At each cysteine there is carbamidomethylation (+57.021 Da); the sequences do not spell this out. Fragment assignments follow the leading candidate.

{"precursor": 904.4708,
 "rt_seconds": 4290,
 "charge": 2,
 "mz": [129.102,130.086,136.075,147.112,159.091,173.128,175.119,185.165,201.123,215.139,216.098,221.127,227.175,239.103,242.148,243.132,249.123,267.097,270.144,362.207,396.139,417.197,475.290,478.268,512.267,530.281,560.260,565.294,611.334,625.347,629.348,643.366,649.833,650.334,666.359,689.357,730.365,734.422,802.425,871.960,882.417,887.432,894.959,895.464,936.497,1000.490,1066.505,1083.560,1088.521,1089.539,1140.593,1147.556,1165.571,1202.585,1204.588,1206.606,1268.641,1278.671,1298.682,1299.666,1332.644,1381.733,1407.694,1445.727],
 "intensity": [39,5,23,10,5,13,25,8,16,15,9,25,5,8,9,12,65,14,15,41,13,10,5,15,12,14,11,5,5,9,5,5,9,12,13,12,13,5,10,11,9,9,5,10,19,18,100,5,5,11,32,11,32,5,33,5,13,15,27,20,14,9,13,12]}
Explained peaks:
| m/z | ion |
|---|---|
| 147.11 | y1 +K |
| 478.27 | y4 +PFS |
| 565.29 | y5 +S |
| 882.42 | y8 +EST |
| 1066.51 | y10 +PS |
| 1165.57 | y11 +V |
| 1278.67 | y12 +I |
| 1407.69 | y13 +E |
| 201.12 | b2 +LS |
| 530.28 | b5 +SIE |
| 643.37 | b6 +I |
| 129.10 | y1-H2O |
| 130.09 | y1-NH3 |
| 1147.56 | y11-H2O |
| 270.14 | b3-H2O |
| 512.27 | b5-H2O |
| 625.35 | b6-H2O |
| 173.13 | a2 |
| 895.46 | precursor-H2O++ |
| 417.20 | int. SSIE |
Interpretation: LSSIEIVPSESTSPFSK [very high, 99%]
Monoisotopic mass: 1806.9251 Da
Share of listed intensity explained: 36%
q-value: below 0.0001
Protein: COMM domain-containing protein 4 (A0A7M7G8S8)
Species: Nasonia vitripennis
Measured neutral mass: 1806.927 Da

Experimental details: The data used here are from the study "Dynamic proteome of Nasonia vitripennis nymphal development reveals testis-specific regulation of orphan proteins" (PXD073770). The sample material stems from Nasonia vitripennis. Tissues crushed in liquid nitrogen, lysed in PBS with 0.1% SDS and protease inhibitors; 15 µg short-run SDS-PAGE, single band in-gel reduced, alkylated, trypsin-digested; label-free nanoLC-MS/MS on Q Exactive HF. The peptides result from digestion with trypsin. Tandem mass spectra were obtained on Q Exactive HF.